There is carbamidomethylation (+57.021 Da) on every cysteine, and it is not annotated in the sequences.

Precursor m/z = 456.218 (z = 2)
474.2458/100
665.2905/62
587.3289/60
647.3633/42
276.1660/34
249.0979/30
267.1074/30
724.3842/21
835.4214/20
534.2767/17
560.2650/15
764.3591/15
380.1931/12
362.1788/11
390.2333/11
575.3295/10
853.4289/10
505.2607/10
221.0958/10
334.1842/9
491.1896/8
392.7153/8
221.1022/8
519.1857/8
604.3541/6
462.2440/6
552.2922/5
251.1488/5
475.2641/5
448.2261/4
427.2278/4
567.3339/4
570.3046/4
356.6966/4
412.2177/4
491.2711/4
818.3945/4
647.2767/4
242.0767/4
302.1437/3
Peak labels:
m/z 390.2333: y4+
m/z 505.2607: y5+ +D
m/z 665.2905: y6+ +C
m/z 764.3591: y7+ +V
m/z 647.2767: y6-H2O+
Proposed peptide: FVCDSGVK (very strong)
Mods: only the fixed ones | Elemental formula: C39H62N10O13S | Explained intensity: 16% | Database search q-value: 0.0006

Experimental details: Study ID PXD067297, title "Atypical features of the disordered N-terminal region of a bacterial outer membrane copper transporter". This sample is of Caulobacter vibrioides NA1000 origin. Conditions of this sample: strain: NA1000; medium: PYE. Peptides were produced with trypsin as the protease. Instrument for these spectra: timsTOF Pro.